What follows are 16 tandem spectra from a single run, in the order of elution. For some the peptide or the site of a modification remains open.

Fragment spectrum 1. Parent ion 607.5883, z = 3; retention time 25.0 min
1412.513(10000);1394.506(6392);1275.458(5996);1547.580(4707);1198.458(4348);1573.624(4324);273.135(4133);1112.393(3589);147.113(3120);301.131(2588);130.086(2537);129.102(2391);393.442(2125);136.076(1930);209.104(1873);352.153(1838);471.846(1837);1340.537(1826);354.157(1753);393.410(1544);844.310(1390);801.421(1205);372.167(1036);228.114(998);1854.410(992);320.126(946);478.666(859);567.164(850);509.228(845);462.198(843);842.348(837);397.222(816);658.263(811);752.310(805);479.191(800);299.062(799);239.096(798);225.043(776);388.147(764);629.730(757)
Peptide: HYAHIDC[Carbamidomethyl]PGHADYVK with a calcium ion in place of two protons (+37.947 Da) (unlocalised), probability 90%
Fragment matches: 1412.513 [b12], 1394.506 [b12-H2O], 273.135 [a2], 147.113 [y1], 301.131 [b2], 130.086 [y1-NH3], 129.102 [y1-H2O], 136.076 [Imm-Y], 209.104 [internal AH], 354.157 [b3-H2O], 372.167 [b3], 509.228 [b4], 842.348 [y14^2+], 752.310 [y13-NH3^2+], 388.147 [b6^2+]

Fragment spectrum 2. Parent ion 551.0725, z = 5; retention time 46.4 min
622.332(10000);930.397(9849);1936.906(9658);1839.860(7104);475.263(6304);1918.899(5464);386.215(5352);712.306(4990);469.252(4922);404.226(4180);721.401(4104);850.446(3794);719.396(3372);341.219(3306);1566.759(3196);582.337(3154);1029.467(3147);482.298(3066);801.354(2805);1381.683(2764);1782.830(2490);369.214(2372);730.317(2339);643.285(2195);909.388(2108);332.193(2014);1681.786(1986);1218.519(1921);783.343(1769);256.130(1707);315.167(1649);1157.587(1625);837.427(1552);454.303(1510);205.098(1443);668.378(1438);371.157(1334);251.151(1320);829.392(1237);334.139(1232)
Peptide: TGPIIFGEPGTN[Deamidated]GQHSFYQHLHQGK, probability 95%
Mods: deamidation on N12
Bonds covered: 14 of 24
Protein: Glucose-6-phosphate isomerase (pgi, A0A0B7H033)
Order taken from the database: T1-P3, F6-E8, G13-Q14, H15-S16, F17-Q19, Q23-K25
Fragment matches: 1936.906 [y17], 1839.860 [y16], 1918.899 [y17-H2O], 469.252 [y4], 719.396 [y6], 341.219 [a4], 1566.759 [y13], 582.337 [y5], 482.298 [b5], 1381.683 [y11], 1782.830 [y15], 369.214 [b4], 332.193 [y3], 1681.786 [y14], 256.130 [b3], 315.167 [y3-NH3], 1157.587 [y9], 454.303 [a5], 205.098 [internal FG], 668.378 [b7-H2O], 371.157 [internal PGTN[Deamidated]], 251.151 [internal HL], 334.139 [internal FGE]

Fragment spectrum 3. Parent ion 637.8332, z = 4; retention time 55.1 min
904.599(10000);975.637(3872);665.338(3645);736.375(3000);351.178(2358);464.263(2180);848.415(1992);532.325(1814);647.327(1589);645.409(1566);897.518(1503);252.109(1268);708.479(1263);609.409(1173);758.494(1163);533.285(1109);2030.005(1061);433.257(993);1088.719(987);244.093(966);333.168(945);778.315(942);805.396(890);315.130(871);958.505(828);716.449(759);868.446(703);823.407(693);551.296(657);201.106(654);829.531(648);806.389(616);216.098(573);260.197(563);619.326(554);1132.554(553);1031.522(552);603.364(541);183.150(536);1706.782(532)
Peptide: HNVISNASC[Carbamidomethyl]TTN[Deamidated]C[Carbamidomethyl]LAPVVHVILK, probability 65% or HNVISNASC[Carbamidomethyl]TTNC[Carbamidomethyl]LAPVVHVILK isolated at M+1, probability 30%
Fragment matches (top candidate): 904.599 [y8], 975.637 [y9], 665.338 [b6], 736.375 [b7], 351.178 [b3], 464.263 [b4], 532.325 [internal PVVHV], 647.327 [b6-H2O], 645.409 [internal PVVHVI], 252.109 [b2], 708.479 [y6], 609.409 [y5], 533.285 [b5-H2O], 433.257 [internal PVVH], 1088.719 [y10], 805.396 [b8-H2O], 823.407 [b8], 551.296 [b5], 260.197 [y2]

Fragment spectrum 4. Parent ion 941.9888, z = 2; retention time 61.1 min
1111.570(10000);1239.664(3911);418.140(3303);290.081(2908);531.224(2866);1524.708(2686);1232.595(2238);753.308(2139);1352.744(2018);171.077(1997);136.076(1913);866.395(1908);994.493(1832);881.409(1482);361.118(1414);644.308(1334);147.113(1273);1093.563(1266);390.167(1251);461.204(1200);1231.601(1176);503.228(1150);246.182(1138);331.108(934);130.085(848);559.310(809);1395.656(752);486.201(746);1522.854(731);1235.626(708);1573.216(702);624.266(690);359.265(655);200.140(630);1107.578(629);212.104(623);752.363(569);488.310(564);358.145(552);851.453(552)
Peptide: [Carbamyl]-DMAGLLKPYEAYELVK, probability 85% or something else, probability 15%
Mods: carbamylation on the N-terminus
Bonds covered: 12 of 15
Protein: Oxaloacetate decarboxylase alpha chain (oadA, A0A0B7GW12)
Order taken from the database: D1-M2, P8-Y9, E10-A11
Fragment matches: 1111.570 [y9], 1239.664 [y10], 418.140 [b4], 290.081 [b2], 531.224 [b5], 1524.708 [b13], 1232.595 [b11], 753.308 [internal PYEAYE], 1352.744 [y11], 136.076 [Imm-Y], 361.118 [b3], 644.308 [b6], 147.113 [y1], 1093.563 [y9-H2O], 390.167 [internal PYE], 461.204 [internal PYEA], 503.228 [a5], 246.182 [y2], 130.085 [y1-NH3], 1395.656 [b12], 1522.854 [y13], 624.266 [internal PYEAY], 359.265 [y3], 488.310 [y4], 851.453 [y7]

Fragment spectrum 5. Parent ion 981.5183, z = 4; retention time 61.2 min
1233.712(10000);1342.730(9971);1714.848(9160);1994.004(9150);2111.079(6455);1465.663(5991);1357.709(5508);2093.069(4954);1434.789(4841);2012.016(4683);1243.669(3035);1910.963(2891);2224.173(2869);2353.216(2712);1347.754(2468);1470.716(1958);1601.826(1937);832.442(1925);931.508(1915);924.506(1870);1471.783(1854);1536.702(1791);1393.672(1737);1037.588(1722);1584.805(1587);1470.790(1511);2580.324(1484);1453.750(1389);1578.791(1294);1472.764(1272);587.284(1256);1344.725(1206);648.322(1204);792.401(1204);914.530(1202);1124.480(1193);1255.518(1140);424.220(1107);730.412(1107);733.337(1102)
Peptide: KIGMTQVFNEQGHLMPVTVIQVEPNTVVALKDEEK isolated at M+1, probability 90%
Mods: none
Bonds covered: 12 of 34
Protein: Large ribosomal subunit protein uL3 (rplC, A0A0B7H2S9)
Order taken from the database: K1-H13, P16-V17, Q21-V22, P24-V27, A29-L30, K31-K35
Fragment matches: 1342.730 [y12], 1714.848 [b15], 1994.004 [b18-H2O], 2111.079 [b19], 2093.069 [b19-H2O], 2012.016 [b18], 1910.963 [b17], 2224.173 [b20], 1470.716 [b13], 832.442 [y7], 931.508 [y8], 1471.783 [y13], 2580.324 [b23], 1453.750 [y13-H2O], 648.322 [y5], 792.401 [b14^2+]

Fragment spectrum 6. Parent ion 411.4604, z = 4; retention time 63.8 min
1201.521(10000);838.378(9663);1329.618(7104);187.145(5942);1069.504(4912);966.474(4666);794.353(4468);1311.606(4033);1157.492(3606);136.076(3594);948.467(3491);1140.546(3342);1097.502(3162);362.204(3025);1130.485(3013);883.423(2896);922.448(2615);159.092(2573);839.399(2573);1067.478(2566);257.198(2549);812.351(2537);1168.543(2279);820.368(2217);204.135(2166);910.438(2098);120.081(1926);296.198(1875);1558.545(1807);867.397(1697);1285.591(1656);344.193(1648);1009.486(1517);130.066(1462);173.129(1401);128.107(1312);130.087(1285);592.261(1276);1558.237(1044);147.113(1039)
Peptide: VTIAYEPVWAIGTGK, carrying a calcium ion in place of two protons (+37.947 Da) at an undetermined site, probability 90%
Fragment matches: 1329.618 [y12], 1069.504 [a9], 1311.606 [y12-H2O], 136.076 [Imm-Y], 1140.546 [a10], 1097.502 [b9], 362.204 [y4], 159.092 [Imm-W], 812.351 [b7], 1168.543 [b10], 204.135 [y2], 296.198 [b3-H2O], 344.193 [y4-H2O], 173.129 [a2], 130.087 [y1-NH3], 147.113 [y1]

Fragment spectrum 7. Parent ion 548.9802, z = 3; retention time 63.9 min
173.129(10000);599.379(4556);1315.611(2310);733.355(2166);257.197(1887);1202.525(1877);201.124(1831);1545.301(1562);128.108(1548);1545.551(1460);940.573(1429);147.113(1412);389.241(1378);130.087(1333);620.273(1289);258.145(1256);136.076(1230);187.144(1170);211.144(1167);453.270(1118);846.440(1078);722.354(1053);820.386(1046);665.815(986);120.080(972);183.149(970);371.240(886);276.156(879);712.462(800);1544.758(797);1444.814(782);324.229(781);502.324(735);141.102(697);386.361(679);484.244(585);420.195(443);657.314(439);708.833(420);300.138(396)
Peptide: SISTMK[Carbamidomethyl]DLLPLLEK, probability 65% or SISTM[Carbamidomethyl]KDLLPLLEK, probability 10% or something else, probability 25%
Fragment matches (top candidate): 173.129 [a2], 599.379 [y5], 201.124 [b2], 940.573 [y8], 147.113 [y1], 389.241 [y3], 130.087 [y1-NH3], 258.145 [y2-H2O], 211.144 [internal LP], 453.270 [internal PLLE], 820.386 [b7], 183.149 [internal LP-CO], 276.156 [y2], 712.462 [y6], 1444.814 [y12], 324.229 [internal LLP], 502.324 [y4]

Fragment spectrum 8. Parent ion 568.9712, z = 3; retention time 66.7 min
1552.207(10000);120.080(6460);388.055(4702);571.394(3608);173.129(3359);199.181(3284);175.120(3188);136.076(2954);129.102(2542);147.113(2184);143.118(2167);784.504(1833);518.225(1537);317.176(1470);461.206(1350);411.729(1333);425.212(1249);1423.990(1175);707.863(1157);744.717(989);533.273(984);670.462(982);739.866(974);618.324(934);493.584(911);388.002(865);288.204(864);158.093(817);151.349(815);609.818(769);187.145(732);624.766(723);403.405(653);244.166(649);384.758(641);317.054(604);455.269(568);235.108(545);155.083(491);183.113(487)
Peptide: LLDQGIAGDNVGLLLR with a calcium ion in place of two protons (+37.947 Da) (unlocalised), probability 90%
Protein: Elongation factor Tu (tufA, A0A0B7GXP9)
Fragment matches: 571.394 [y5], 199.181 [a2], 175.120 [y1], 784.504 [y7], 533.273 [y10^2+], 670.462 [y6], 739.866 [y14^2+], 618.324 [y12^2+], 493.584 [y14^3+], 288.204 [y2], 158.093 [y1-NH3], 609.818 [y12-NH3^2+]

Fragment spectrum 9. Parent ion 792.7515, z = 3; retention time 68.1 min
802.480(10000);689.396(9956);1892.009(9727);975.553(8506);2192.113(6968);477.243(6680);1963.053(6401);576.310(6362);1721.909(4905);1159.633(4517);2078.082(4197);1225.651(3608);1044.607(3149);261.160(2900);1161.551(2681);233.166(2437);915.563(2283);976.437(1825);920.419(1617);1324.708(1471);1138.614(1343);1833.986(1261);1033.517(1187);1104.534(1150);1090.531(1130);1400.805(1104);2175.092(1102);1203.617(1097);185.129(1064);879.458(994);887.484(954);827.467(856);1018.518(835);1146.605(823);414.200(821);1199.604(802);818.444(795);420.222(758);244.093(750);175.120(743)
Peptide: ALNDAGISPDKIDEILLVGGSTR, carrying a sodium ion in place of a proton (+21.982 Da) at an undetermined site, probability 90%
Protein: Chaperone protein DnaK (dnaK, A0A0B7GVT9)
Fragment matches: 802.480 [y8], 689.396 [y7], 1892.009 [y18], 2192.113 [y21], 477.243 [y5], 1963.053 [y19], 576.310 [y6], 1721.909 [y16], 1159.633 [y11], 2078.082 [y20], 1044.607 [y10], 915.563 [y9], 976.437 [b10], 1104.534 [b11], 1400.805 [y13], 2175.092 [y21-NH3], 185.129 [b2], 414.200 [b4], 1199.604 [b12-H2O], 420.222 [y4], 244.093 [internal DAG], 175.120 [y1]

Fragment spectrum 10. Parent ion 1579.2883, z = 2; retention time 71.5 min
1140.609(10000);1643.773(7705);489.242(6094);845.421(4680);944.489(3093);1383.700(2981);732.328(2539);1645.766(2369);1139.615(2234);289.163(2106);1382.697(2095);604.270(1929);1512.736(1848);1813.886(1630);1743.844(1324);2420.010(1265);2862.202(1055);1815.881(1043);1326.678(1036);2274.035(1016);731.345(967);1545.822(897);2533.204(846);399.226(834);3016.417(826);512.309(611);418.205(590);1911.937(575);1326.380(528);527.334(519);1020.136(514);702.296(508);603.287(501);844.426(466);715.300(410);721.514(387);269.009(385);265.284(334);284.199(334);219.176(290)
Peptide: IIGIDLGTTNSC[Carbamidomethyl]VAVMEGGEPVVIQN[Deamidated]AEGGR, probability 95%
Mods: carbamidomethylation on C12 and deamidation on N26
Bonds covered: 17 of 30
Protein: Chaperone protein DnaK (dnaK, A0A0B7GVT9)
Order taken from the database: I1-G3, I4-D5, G7-T9, N10-V13, A14-V15, G19-E20, P21-V22, G29-R31
Fragment matches: 1140.609 [y11], 1643.773 [y16], 489.242 [y5], 845.421 [y8], 944.489 [y9], 1383.700 [y14], 732.328 [y7], 289.163 [y3], 604.270 [y6], 1512.736 [y15], 1813.886 [y18], 1326.678 [y13], 2274.035 [y22], 2533.204 [y25], 399.226 [internal IGID], 512.309 [b5], 418.205 [y4], 715.300 [y7-NH3], 284.199 [b3]

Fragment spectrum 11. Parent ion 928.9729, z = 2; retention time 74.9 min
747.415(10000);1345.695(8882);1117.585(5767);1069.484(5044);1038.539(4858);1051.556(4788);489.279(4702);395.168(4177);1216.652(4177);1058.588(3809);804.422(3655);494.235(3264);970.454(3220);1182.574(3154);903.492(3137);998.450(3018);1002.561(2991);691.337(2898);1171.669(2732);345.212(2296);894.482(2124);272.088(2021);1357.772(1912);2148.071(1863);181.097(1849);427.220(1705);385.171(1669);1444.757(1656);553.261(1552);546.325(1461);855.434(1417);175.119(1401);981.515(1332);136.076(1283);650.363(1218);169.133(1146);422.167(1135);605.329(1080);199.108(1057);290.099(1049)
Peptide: [Carbamyl]-GNPTVEVDVVLSDGSLGR, probability 75% or something else, probability 25%
Fragment matches: 1345.695 [y13], 1117.585 [y11], 489.279 [y5], 395.168 [b4-H2O], 1216.652 [y12], 804.422 [y8], 494.235 [b5-H2O], 903.492 [y9], 1002.561 [y10], 691.337 [y7], 181.097 [internal PT-H2O], 427.220 [internal PTVE], 1444.757 [y14], 175.119 [y1], 199.108 [internal PT]

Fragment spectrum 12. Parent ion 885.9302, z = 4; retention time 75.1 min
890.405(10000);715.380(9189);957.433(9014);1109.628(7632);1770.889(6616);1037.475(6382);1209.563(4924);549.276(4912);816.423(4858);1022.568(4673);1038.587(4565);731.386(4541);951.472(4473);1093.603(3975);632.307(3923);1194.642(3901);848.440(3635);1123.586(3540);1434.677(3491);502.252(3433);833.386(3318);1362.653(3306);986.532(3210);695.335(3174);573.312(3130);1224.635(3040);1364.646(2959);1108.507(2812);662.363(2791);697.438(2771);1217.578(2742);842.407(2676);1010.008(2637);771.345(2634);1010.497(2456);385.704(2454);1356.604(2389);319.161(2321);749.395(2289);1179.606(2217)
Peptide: HSGPGILSMANSGPNTN[Deamidated]GSQFFITHVATPWLDGK isolated at M+1, probability 65% or HSGPGILSMANSGPNTNGSQ[Deamidated]FFITHVATPWLDGK isolated at M+1, probability 20% or something else, probability 15%
Protein: peptidylprolyl isomerase (FUT82_07790, A0A0B7GSI1)
Fragment matches (top candidate): 715.380 [y6], 1209.563 [b13], 549.276 [b6], 816.423 [y7], 731.386 [b8-H2O], 951.472 [b10], 1123.586 [y10], 1362.653 [b27^2+], 986.532 [y9], 1224.635 [y11], 662.363 [b7], 1010.008 [y18^2+], 319.161 [y3], 749.395 [b8]

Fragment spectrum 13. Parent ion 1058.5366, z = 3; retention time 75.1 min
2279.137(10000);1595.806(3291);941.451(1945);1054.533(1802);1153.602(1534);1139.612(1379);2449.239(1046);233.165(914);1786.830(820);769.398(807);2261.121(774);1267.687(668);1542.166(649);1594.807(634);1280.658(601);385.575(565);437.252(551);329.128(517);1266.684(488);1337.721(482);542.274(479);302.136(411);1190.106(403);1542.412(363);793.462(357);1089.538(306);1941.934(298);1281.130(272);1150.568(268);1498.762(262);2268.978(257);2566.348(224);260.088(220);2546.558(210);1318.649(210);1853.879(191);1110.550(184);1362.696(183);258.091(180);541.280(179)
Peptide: SDVFFQAVPPSIMSALSDTDRDKLDVYR isolated at M+1, probability 90%
Mods: none
Bonds covered: 8 of 27
Order taken from the database: S1-V3, F5-Q6, A7-V8, P9-A15, L16-D18, T19-D22, K23-D25, V26-R28
Fragment matches: 2279.137 [y20], 1595.806 [y13], 2449.239 [y22], 2261.121 [y20-H2O], 1280.658 [y10], 437.252 [y3], 302.136 [b3], 793.462 [y6], 1362.696 [y24^2+]

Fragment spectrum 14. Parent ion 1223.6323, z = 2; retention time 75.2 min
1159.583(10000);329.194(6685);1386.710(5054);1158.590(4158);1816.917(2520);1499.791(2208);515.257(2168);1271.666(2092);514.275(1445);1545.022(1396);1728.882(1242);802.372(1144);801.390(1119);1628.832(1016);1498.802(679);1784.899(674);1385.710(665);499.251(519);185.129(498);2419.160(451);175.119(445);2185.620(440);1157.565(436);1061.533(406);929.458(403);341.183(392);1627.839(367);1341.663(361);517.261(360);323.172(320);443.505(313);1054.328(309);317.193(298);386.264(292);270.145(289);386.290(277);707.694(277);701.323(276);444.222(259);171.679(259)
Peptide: IALSSSASTEINLPFITADAN[Deamidated]GPR, probability 95%
Mods: deamidation on N21
Bonds covered: 12 of 23
Protein: Chaperone protein DnaK (dnaK, A0A0B7GVT9)
Order taken from the database: I1-A2, L3-A7, S8-T9, N12-L13, P14-I16, A18-D19, G22-P23
Fragment matches: 1159.583 [y11], 329.194 [y3], 1386.710 [y13], 1816.917 [y17], 1499.791 [y14], 515.257 [y5], 802.372 [y8], 1628.832 [y15], 185.129 [b2], 175.119 [y1], 1157.565 [b12-NH3], 929.458 [b10-H2O], 701.323 [y7], 444.222 [y4]

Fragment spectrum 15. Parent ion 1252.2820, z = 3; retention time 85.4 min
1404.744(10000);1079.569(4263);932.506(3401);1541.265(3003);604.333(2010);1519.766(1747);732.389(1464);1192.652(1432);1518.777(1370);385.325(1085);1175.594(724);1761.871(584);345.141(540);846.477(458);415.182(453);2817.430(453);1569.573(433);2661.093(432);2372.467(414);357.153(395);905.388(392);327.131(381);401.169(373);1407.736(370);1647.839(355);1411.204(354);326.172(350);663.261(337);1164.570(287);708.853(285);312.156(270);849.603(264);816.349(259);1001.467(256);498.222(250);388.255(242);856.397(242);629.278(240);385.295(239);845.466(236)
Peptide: IADDVDFEGSVQM[Oxidation]LQDTINQN[Deamidated]PDIFSIQSEQLK, probability 70% or IADDVDFEGSVQM[Oxidation]LQDTINQ[Deamidated]NPDIFSIQSEQLK, probability 5% or IADDVDFEGSVQM[Oxidation]LQDTIN[Deamidated]QNPDIFSIQSEQLK, probability 5% or IADDVDFEGSVQM[Oxidation]LQDTINQNPDIFSIQSEQLK isolated at M+1, probability 5%
Fragment matches (top candidate): 1404.744 [y12], 1079.569 [y9], 932.506 [y8], 604.333 [y5], 1519.766 [y13], 732.389 [y6], 1192.652 [y10], 1761.871 [y15], 345.141 [internal QDT], 415.182 [b4], 905.388 [b8], 327.131 [internal QDT-H2O], 401.169 [internal ADDV], 1647.839 [y14], 326.172 [internal PDI], 388.255 [y3], 629.278 [b6], 845.466 [y7]

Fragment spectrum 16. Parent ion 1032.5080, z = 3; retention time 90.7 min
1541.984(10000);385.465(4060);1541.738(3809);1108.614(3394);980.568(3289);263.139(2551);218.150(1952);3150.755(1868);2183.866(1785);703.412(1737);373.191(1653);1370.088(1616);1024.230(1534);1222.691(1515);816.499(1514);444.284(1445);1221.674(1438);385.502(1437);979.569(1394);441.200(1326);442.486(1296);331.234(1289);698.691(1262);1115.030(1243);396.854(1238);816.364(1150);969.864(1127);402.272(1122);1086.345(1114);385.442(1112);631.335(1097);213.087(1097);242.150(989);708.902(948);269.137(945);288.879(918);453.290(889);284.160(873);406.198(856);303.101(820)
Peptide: ATSVGDEGGFAPDLDNEQALEYIMK[Acetyl]AIAK, probability 40% or something else, probability 60%
Fragment matches: 1108.614 [y9], 218.150 [y2], 703.412 [y6], 816.499 [y7], 1221.674 [y10], 979.569 [y8], 331.234 [y3], 402.272 [y4]

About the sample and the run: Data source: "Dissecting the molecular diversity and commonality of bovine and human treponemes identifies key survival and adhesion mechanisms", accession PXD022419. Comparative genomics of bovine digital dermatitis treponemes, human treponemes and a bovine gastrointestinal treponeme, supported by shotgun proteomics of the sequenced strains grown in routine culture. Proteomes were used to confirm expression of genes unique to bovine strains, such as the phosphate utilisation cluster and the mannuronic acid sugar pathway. Experimental condition: organism: Treponema phagedenis; material: cell pellet. The peptides result from digestion with trypsin. The peptides were measured on Q Exactive.